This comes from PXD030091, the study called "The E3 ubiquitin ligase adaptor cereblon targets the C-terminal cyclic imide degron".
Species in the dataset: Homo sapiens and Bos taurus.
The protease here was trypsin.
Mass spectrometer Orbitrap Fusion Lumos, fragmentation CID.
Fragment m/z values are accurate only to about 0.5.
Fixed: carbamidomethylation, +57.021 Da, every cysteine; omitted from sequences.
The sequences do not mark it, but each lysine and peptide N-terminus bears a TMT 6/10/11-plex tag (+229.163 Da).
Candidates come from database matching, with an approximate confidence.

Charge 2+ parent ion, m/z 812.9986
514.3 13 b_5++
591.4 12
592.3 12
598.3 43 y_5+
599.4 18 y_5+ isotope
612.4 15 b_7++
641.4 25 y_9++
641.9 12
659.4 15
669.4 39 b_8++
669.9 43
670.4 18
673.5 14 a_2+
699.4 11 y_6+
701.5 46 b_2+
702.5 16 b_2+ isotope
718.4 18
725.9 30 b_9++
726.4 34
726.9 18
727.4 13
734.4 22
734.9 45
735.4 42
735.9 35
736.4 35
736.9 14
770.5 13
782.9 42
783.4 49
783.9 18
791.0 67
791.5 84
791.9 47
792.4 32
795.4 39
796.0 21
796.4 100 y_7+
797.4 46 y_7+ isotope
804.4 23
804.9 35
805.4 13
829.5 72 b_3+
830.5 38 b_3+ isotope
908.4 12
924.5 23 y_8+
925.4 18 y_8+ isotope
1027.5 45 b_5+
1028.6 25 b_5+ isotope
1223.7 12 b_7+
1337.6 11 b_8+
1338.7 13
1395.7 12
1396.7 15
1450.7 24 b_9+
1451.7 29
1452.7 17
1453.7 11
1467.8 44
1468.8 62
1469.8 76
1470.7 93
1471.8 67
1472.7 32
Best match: NKQPTPVNIR (almost certain, 99%)
Modifications: only the fixed ones | Chemical formula: C66[13C]8H127N19[15N]2O19 | Calculated mass: 1623.9826 Da | Precursor error: +0.0 ppm | Explained intensity: 34% | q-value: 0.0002 | Source protein: Chromatin target of PRMT1 protein (CHTOP, Q9Y3Y2) | Location: 29-38 | Species: Homo sapiens | Observed mass: 1623.983 Da | Stretches of unproven order: P6-V7